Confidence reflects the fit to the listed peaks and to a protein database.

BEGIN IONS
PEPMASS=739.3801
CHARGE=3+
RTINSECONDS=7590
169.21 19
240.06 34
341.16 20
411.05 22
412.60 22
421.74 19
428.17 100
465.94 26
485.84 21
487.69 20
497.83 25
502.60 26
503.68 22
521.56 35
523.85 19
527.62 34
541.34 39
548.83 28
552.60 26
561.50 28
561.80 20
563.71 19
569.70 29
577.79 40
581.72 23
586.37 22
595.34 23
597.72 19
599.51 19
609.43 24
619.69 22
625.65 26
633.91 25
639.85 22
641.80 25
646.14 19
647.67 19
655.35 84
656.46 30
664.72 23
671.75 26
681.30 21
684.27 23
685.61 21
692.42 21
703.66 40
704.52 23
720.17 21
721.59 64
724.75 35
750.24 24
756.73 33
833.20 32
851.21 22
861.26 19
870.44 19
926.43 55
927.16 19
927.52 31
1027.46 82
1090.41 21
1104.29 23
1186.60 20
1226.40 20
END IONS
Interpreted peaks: 428.17 y4, 541.34 y5 +I, 655.35 y6 +N, 926.43 y9 +GTL, 1027.46 y10 +T, 563.71 y11^2 +V, 599.51 y12^2 +A, 750.24 b7, 851.21 b8 +T, 1090.41 b11 +PAA, 595.34 b12^2 +V, 724.75 b15^2 +TGT, 833.20 b8-18, 586.37 b12-18^2, 656.46 y6 isotope
Top candidate: DASM(ox)TDLTPAAVTGTLNIPVGR (prob. 90%)
Monoisotopic mass: 2215.1154 Da
Precursor mass error: +1.4 ppm
Explained intensity: 33%
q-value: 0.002
Precursor neutral mass: 2215.118 Da

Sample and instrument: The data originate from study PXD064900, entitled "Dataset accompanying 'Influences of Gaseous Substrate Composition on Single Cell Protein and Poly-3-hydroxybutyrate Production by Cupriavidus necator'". The sample originates from Cupriavidus necator H16. Cupriavidus necator was grown in bioreactors on different H2:CO2 gas ratios (1:1, 3:1, 8:1) to study single cell protein and PHB production. Cell pellets were sampled on days 0, 1 and 7 for label-free proteomics to compare protein expression across gas ratios and time. Recorded for this sample: strain: H16 (ATCC 17699); material: cell pellet; medium: defined minimal medium DSM 55 modified. The digest was prepared with trypsin. Instrument | Orbitrap Fusion Lumos. Fragment m/z values are accurate only to about 0.5.